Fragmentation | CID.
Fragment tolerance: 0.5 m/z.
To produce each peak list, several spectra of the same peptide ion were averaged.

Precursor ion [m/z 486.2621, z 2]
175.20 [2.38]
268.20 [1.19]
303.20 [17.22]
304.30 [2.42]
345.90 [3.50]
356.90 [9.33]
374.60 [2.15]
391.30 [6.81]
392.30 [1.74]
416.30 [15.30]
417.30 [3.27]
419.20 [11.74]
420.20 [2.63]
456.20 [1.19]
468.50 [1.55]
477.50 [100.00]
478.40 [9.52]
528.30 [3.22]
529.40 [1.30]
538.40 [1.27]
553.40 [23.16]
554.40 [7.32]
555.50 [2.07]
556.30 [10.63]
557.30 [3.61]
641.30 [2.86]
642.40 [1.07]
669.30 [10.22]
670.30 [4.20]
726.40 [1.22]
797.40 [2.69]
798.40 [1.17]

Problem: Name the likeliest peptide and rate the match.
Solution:
1. Q[-17.0265]LGHHIGAR, firm, 99%

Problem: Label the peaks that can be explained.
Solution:
y1	175.20
y3	303.20
y6²⁺	345.90
a4	391.30
y4	416.30
y4+i	417.30
b4	419.20
b4+i	420.20
prec-H2O²⁺	477.50
a5	528.30
y5	553.40
y5+i	554.40
b5	556.30
b5+i	557.30
a6	641.30
b6	669.30
b6+i	670.30
b7	726.40
b8	797.40
b8+i	798.40